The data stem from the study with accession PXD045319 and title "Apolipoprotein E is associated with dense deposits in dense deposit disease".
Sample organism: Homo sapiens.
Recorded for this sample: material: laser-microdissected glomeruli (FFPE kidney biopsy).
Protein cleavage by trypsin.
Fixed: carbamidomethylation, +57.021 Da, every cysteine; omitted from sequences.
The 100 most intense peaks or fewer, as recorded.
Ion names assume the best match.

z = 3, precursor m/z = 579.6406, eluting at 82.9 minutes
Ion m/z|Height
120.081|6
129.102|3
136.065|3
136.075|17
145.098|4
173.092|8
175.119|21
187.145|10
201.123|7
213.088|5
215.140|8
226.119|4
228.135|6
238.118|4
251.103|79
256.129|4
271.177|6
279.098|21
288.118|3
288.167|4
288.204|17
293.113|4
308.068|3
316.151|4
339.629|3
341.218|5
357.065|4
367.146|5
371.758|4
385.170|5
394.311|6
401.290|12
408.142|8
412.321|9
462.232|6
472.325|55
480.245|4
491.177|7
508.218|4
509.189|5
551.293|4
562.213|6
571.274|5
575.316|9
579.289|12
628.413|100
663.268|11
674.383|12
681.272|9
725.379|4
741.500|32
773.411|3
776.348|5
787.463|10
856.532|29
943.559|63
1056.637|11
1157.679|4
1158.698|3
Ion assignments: 175.119 is y1; 288.204 is y2; 401.290 is y3; 472.325 is y4; 628.413 is y5; 741.500 is y6; 856.532 is y7; 943.559 is y8; 1056.637 is y9; 1157.679 is y10; 279.098 is b2; 408.142 is b3; 509.189 is b4; 681.272 is b6; 271.177 is y2-NH3; 491.177 is b4-H2O; 562.213 is b5-H2O; 663.268 is b6-H2O; 776.348 is b7-H2O; 251.103 is a2; 145.098 is int. TA-CO; 173.092 is int. TA; 187.145 is int. TL-CO; 201.123 is int. LS; 215.140 is int. TL; 228.135 is int. K[Formyl]A; 293.113 is int. YE; 316.151 is int. LSD; 341.218 is int. IK[Formyl]A; 136.075 is immonium Y
Match: DYETATLSDIK[Formyl]ALIR (strong, 90%)
Modified residues: formylation on K11
Error: +0.4 ppm
Backbone bonds with an ion: 13 of 14
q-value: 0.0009
Source protein: Alpha-actinin-4 (ACTN4, O43707)
Residues: 440-454
Species: Homo sapiens
Precursor neutral mass: 1735.900 Da